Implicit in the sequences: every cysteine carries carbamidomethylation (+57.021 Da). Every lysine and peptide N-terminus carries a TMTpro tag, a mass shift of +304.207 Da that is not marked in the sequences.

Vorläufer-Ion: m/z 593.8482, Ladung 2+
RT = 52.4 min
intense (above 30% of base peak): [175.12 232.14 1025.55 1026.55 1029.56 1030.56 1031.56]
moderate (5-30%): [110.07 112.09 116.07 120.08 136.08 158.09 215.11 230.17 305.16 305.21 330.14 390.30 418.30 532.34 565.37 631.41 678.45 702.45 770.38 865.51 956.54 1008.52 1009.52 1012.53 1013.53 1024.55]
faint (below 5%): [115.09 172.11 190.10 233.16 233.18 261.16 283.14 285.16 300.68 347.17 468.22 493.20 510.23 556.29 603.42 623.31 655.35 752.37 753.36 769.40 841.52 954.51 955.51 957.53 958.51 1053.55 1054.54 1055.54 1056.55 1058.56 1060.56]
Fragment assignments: y1 +R = 175.12 | y4 +AYF = 556.29 | y5 +V = 655.35 | y6 +N = 769.40 | b1 +L = 418.30 | b2 +N = 532.34 | b3 +V = 631.41 | b4 +A = 702.45 | b5 +Y = 865.51 | y1-NH3 = 158.09 | y2-NH3 = 305.16 | y3-NH3 = 468.22 | y6-NH3 = 752.37 | a1 = 390.30 | a3 = 603.42 | int(NVA) = 285.16 | imm(R-NH3) = 112.09 | imm(F) = 120.08 | imm(Y) = 136.08 | cleaved tag = 305.21
Interpretation: LNVAYFR
Estimated confidence: near certain, 99%
PTMs: only the fixed ones
Formula: C50[13C]7H88N12[15N]2O13
Monoisotopic mass: 1185.6831 Da
Precursor mass error: -1.0 ppm
Intensity explained: 27%
Backbone bonds with an ion: 6 of 6
Species: Homo sapiens
Precursor neutral mass: 1185.682 Da

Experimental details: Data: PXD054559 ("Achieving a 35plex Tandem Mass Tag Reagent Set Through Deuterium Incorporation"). Taxonomy: Homo sapiens. Experimental condition: material: cells. Protein digestion was performed with trypsin. The fragmentation method was HCD.